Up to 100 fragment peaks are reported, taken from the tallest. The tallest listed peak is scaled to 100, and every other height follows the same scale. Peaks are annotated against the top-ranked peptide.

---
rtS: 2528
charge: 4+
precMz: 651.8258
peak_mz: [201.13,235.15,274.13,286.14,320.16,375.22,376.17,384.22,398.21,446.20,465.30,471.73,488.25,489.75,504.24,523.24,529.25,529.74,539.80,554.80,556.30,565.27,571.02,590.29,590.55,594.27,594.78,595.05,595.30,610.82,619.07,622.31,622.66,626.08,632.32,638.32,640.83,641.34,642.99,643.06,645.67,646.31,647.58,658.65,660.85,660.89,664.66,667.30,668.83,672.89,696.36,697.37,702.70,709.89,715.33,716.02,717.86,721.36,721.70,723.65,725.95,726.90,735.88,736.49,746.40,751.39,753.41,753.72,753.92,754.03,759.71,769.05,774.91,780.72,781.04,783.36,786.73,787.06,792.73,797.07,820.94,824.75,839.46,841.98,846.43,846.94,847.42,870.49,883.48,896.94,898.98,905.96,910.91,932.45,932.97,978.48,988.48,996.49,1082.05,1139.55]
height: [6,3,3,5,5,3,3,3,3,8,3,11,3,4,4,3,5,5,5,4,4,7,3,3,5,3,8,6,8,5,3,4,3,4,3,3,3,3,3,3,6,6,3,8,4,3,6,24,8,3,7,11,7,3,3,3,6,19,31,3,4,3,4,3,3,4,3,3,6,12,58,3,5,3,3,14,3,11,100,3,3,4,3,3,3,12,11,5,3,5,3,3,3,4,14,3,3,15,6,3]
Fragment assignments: {"y20(3+)": 792.73, "y19(3+)": 759.71, "y18(3+) 13C": 721.70, "y5": 667.30, "y18(3+)": 721.36, "y16(2+)": 996.49, "y12(2+)": 783.36, "y13(2+)": 847.42, "y7(2+)": 471.73, "b6-H2O": 595.30, "y13(3+)": 565.27, "y16(3+)": 664.66, "int DGI": 286.14, "y8(2+)": 529.25, "y8(2+) 13C": 529.74, "y14(2+)": 896.94, "y15(2+)": 932.45, "y4": 504.24, "precursor-NH3(4+)": 647.58, "b13(2+)": 709.89, "y6(2+)": 398.21}
Candidate sequences:
1. DIVDGIQAVKHEIEDFKYEAER [high]
Mass error: -4.9 ppm; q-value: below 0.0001; Measured neutral mass: 2603.274 Da

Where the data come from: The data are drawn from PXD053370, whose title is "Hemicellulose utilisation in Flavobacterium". The material is from Flavobacterium sp. F52. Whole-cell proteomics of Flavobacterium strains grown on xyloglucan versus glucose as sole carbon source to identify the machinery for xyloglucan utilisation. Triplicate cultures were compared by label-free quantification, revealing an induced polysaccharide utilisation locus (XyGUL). Enzymatic digestion was performed using trypsin. Instrument for these spectra: Orbitrap Fusion.